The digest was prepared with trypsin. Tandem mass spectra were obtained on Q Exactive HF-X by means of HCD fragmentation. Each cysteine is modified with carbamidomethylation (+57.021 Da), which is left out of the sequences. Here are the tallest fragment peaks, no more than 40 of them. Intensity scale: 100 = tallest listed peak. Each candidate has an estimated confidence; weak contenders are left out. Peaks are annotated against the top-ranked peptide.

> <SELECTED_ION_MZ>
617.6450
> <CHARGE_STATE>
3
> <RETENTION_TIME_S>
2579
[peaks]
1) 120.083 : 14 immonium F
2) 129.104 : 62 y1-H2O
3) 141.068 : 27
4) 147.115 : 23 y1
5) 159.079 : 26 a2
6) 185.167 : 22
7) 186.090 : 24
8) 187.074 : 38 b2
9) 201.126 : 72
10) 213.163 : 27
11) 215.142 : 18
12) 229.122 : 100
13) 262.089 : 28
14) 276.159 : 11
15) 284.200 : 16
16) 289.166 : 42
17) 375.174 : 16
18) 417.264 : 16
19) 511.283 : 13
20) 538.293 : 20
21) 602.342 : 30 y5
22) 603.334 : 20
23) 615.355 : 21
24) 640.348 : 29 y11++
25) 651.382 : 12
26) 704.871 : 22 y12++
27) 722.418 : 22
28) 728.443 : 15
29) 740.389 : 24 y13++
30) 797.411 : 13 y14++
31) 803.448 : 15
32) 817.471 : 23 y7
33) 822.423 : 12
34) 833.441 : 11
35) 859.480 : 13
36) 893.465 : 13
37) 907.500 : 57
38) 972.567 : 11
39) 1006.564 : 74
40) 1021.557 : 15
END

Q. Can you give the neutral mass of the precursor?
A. The value is 1849.913 Da, the product of (m/z − 1.00728) and 3.

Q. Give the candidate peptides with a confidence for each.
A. ADANAESDFLSKPVQMK
Confidence: high
Another precursor seems to contribute: VEVGQAIYVEK, 2+, precursor 617.85. Ions: b2 = 229.122, y2 = 276.159, y4 = 538.293, y5 = 651.382, y6 = 722.418, y8 = 907.500, y9 = 1006.564